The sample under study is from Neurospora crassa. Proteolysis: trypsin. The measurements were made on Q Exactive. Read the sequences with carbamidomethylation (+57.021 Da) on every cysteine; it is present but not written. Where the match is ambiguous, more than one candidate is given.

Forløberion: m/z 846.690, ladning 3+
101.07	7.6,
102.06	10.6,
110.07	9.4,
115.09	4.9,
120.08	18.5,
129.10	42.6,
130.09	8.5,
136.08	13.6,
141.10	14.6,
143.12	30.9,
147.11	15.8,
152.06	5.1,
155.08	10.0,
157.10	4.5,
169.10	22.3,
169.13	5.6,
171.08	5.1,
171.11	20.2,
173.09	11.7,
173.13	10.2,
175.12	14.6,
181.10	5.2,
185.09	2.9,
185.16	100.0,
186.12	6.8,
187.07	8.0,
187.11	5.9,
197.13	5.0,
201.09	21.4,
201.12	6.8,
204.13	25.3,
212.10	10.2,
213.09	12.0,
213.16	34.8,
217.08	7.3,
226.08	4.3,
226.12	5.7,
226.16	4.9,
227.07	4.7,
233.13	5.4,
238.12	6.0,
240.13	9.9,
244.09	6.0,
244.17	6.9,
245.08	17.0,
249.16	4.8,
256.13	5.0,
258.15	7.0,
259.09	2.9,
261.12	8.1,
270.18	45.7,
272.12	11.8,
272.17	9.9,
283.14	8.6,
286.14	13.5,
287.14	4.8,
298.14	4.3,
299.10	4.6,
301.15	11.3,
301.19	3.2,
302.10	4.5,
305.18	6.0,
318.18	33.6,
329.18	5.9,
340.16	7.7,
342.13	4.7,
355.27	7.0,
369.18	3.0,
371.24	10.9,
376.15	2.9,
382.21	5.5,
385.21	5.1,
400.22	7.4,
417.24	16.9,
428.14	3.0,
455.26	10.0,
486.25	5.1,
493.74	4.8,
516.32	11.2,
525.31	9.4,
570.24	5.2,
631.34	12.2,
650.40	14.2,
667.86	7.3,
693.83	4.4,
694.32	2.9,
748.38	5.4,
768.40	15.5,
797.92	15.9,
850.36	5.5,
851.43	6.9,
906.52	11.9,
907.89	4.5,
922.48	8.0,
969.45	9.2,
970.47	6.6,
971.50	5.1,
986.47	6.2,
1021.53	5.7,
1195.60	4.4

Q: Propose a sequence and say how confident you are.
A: LVGLDENS(ph)DEGEDVAM(ox)HDVVNGK (0.90)

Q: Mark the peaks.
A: immonium E = 102.06 | immonium H = 110.07 | y(1)-H2O = 129.10 | y(1)-NH3 = 130.09 | y(1) = 147.11 | a(2) = 185.16 | y(2)-H2O = 186.12 | y(2)-NH3 = 187.11 | y(2) = 204.13 | b(2) = 213.16 | b(3) = 270.18 | GLD internal = 286.14 | y(3)-NH3 = 301.15 | DEG internal = 302.10 | y(3) = 318.18 | VGLD internal = 385.21 | y(4)-NH3 = 400.22 | y(4) = 417.24 | y(9)^2 = 493.74 | y(5) = 516.32 | y(6) = 631.34 | y(13)^2 = 693.83 | y(7) = 768.40 | y(16)-H3PO4^2 = 850.36 | y(9)-CH4SO = 922.48 | y(9)-NH3 = 969.45 | y(9) = 986.47

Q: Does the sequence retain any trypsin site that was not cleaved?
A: No site was missed.